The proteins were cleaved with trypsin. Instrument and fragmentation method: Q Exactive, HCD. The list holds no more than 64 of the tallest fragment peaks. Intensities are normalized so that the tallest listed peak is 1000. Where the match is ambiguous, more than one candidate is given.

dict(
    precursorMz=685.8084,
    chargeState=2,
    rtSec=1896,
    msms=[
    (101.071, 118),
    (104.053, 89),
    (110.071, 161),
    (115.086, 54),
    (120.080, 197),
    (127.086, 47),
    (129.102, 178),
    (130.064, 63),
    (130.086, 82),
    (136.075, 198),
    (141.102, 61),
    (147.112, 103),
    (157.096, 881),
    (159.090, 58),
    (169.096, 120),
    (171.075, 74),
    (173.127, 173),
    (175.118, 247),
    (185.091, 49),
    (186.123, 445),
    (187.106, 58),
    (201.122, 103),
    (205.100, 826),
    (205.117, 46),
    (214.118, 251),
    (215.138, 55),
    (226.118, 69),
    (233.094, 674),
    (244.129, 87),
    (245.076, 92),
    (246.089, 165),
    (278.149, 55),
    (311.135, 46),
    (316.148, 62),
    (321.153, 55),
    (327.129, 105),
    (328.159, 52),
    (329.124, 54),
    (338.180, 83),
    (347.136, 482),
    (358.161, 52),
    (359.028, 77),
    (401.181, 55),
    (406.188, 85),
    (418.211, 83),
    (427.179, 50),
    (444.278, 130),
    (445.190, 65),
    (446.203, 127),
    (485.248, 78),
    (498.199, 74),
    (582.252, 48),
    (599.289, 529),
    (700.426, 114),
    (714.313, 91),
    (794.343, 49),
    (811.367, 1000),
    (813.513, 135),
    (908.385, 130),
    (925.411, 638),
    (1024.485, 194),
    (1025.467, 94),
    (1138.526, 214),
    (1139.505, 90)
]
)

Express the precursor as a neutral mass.
The m/z less the proton mass (1.00728), all multiplied by 2, is 1369.602 Da.

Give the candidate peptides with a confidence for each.
TMNVNPDNFYR (0.99)

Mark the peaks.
{"M immonium": 104.053, "F immonium": 120.080, "Y immonium": 136.075, "y(1)": 175.118, "int NV-28": 186.123, "a(2)": 205.100, "int NV": 214.118, "b(2)": 233.094, "int MN": 246.089, "int FY": 311.135, "y(2)-17": 321.153, "int NPD": 327.129, "int NVN": 328.159, "b(3)-18": 329.124, "y(2)": 338.180, "b(3)": 347.136, "y(6)^2": 406.188, "a(4)": 418.211, "b(4)": 446.203, "y(3)": 485.248, "y(4)": 599.289, "y(5)": 714.313, "y(6)-17": 794.343, "y(6)": 811.367, "y(7)-17": 908.385, "y(7)": 925.411, "y(8)": 1024.485, "y(9)": 1138.526}

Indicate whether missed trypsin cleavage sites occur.
No site was missed.